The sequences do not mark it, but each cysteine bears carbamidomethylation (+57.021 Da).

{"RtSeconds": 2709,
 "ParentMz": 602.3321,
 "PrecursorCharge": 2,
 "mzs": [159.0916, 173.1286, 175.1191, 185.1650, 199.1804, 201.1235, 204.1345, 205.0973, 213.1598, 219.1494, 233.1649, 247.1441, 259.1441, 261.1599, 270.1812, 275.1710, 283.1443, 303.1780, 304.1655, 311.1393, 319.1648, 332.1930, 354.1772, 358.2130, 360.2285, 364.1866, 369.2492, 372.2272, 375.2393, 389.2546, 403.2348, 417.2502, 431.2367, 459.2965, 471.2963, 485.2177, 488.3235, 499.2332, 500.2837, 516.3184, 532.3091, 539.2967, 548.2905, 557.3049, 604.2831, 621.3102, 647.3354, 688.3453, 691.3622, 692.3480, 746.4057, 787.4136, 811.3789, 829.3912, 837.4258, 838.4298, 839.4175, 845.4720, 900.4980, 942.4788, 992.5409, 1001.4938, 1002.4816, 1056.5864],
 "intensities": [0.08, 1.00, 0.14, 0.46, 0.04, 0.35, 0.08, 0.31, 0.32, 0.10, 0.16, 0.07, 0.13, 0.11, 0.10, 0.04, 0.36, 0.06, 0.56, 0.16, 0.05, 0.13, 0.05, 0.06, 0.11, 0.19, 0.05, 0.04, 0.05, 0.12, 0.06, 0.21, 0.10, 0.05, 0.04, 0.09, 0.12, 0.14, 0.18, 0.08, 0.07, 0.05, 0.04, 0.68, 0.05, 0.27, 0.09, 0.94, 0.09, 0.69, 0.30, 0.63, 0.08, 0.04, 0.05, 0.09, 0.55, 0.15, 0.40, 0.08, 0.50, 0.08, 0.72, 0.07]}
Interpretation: FGVLVMGPAGAGK
Match probability: 0.99
Formula: C55H90N14O14S; Theoretical neutral mass: 1202.6482 Da; Precursor mass error: +1.2 ppm; Observed mass: 1202.650 Da
Fragment matches: 204.1345 = y2+ | 205.0973 = b2+ | 270.1812 = GVL internal | 275.1710 = y3+ | 304.1655 = b3+ | 332.1930 = y4+ | 354.1772 = PAGAG internal | 369.2492 = GVLV internal | 389.2546 = a4+ | 403.2348 = y5+ | 417.2502 = b4+ | 488.3235 = a5+ | 500.2837 = y6+ | 516.3184 = b5+ | 557.3049 = y7+ | 688.3453 = y8+ | 787.4136 = y9+ | 900.4980 = y10+ | 1056.5864 = y12+

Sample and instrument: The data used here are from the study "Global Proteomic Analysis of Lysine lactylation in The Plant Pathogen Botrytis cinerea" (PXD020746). Sample details: organism: Botrytis cinerea; strain: B05.10; material: mycelium; genotype: wild type; medium: YEPD; extract: anti-lactyllysine enriched tryptic peptides. Digestion enzyme: trypsin. Mass spectrometer: Q Exactive HF. Fragmentation method: HCD.